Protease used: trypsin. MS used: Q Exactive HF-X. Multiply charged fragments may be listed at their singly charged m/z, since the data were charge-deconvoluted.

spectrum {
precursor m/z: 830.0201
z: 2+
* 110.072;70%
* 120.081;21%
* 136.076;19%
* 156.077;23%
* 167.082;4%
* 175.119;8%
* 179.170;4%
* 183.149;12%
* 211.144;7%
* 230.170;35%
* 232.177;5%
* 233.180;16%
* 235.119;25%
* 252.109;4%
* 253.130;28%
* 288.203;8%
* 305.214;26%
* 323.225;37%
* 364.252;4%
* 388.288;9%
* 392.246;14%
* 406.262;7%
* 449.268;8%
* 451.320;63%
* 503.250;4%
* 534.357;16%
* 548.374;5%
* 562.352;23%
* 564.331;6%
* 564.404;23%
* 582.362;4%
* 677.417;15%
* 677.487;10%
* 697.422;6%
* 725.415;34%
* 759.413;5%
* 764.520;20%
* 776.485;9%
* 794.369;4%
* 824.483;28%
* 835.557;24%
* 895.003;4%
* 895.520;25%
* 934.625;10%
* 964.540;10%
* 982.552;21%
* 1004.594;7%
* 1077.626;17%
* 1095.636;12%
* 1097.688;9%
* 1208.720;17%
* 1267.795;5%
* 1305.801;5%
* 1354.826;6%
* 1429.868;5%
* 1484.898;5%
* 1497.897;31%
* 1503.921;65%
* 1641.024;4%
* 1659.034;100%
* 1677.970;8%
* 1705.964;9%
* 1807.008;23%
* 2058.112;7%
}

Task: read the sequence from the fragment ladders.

Neutral precursor mass: 1658.026 Da, from m/z 830.0201 at charge 2+.

Here is the y series, read from the C-terminus and starting from water plus a proton (19.018):
y1 451.320: +432.302 = K(+304.21)
y2 564.404: +113.084 = L/I
y3 677.487: +113.083 = L/I
y4 764.520: +87.033 = S
y5 835.557: +71.037 = A
y6 934.625: +99.068 = V
y7 1097.688: +163.063 = Y
y9 1267.795: +170.107 = tentatively A + V, or G + L/I, order unknown
The last y ion falls 391.24 short of MH+, which corresponds to S with the terminal +304.21

Series: b; read from: N-terminus; start: a proton (1.007):
b1 392.246: +391.239 = S with the terminal +304.21
b2 449.268: +57.022 = G
b3 562.352: +113.084 = L/I
b4 725.415: +163.063 = Y
b5 824.483: +99.068 = V
b6 895.520: +71.037 = A
b7 982.552: +87.032 = S
b8 1095.636: +113.084 = L/I
b9 1208.720: +113.084 = L/I
What is left from the last b ion to MH+ less water: 432.30 = K(+304.21)

Calculated mass 1658.026 Da; matched peptide [TMTpro]-SGLYVASLIK[TMTpro]. Caveat: nothing in these steps tells L from I.

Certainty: secure
Assigned peaks: 451.320 = y1+; 564.404 = y2+; 677.487 = y3+; 764.520 = y4+; 835.557 = y5+; 934.625 = y6+; 1097.688 = y7+; 1267.795 = y9+; 392.246 = b1+; 449.268 = b2+; 562.352 = b3+; 725.415 = b4+; 824.483 = b5+; 895.520 = b6+; 982.552 = b7+; 1095.636 = b8+; 1208.720 = b9+; 964.540 = b7-H2O+; 1077.626 = b8-H2O+; 364.252 = a1+; 534.357 = a3+; 697.422 = a4+; 1659.034 = parent+; 136.076 = Imm-Y; 305.214 = tag ion